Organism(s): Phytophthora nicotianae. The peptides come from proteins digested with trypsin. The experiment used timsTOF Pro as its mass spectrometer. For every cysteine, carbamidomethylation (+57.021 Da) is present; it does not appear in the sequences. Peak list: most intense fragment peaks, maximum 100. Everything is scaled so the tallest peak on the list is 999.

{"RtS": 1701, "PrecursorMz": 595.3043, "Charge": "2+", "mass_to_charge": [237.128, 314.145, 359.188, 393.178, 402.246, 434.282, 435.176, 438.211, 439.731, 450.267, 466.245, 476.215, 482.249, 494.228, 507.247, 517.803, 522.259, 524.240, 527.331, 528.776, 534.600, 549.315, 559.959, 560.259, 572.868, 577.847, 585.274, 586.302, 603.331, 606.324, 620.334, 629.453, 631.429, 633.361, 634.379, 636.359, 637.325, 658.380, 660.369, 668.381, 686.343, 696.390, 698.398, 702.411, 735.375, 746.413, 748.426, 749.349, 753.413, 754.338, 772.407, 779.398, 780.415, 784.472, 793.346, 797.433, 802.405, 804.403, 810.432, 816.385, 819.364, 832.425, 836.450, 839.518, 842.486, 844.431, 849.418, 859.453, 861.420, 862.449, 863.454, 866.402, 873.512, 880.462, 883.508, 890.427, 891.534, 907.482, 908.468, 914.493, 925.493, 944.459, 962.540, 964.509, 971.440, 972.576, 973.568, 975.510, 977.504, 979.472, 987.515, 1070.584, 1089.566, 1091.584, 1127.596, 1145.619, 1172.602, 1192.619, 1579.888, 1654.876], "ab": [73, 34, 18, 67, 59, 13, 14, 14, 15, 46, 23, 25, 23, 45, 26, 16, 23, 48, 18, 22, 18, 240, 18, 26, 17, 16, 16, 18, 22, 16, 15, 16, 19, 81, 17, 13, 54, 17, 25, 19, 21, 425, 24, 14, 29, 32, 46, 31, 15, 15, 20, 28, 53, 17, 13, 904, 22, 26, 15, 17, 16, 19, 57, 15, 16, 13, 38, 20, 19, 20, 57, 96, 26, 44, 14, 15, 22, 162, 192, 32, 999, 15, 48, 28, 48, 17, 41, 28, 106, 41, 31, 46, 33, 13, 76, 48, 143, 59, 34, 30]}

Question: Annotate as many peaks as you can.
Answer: 402.246 (y3 +LNR), 549.315 (y4 +F), 696.390 (y5 +F), 797.433 (y6 +T), 925.493 (y7 +Q), 393.178 (b3 +TYQ), 494.228 (b4 +T), 780.415 (y6-17), 907.482 (y7-18), 908.468 (y7-17), 476.215 (b4-18), 237.128 (a2), 586.302 (parent-18^2+)

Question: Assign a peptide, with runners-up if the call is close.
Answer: TYQTFFLNR
Estimated confidence: 0.99

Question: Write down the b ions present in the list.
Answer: b3 and b4.

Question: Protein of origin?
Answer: Phospholipid-transporting ATPase (L916_05964, W2JAQ1), residues 467 to 475; it is shared, with other genes numbering 3.

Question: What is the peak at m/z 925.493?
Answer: The ion y7 accounts for m/z 925.493: the last 7 residues (QTFFLNR), charge 1+.

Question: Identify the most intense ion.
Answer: Peak at m/z 925.493, assigned y7: the last 7 residues (QTFFLNR), charge 1+.